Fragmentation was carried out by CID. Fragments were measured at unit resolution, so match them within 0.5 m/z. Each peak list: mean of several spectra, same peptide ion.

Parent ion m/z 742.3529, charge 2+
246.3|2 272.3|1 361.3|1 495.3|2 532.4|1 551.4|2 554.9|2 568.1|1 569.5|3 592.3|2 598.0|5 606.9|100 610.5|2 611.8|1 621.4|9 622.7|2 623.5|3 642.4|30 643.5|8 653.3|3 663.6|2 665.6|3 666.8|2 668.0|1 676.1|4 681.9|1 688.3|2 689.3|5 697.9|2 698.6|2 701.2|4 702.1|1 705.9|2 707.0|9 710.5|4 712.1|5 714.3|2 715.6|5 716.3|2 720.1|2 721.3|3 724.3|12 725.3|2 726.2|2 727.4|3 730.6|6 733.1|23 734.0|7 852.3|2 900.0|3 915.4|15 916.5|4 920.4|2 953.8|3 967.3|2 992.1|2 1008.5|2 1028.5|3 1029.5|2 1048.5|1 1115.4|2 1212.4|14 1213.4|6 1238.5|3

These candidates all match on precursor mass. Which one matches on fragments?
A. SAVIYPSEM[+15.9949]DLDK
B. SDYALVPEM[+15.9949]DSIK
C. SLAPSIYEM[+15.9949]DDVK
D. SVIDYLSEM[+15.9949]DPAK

C. Totals of matched b and y ions: 2 for A, 1 for B, 14 for C and 3 for D.

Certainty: confident
Marked peaks: 606.9: y10++, 642.4: y11++, 733.1: p-H2O++, 915.4: y7, 1212.4: y10, 1213.4: y10 isotope, 916.5: y7 isotope, 1238.5: b11, 623.5: y5, 569.5: b6, 1028.5: y8, 551.4: b6-H2O, 714.3: b7-H2O, 1029.5: y8 isotope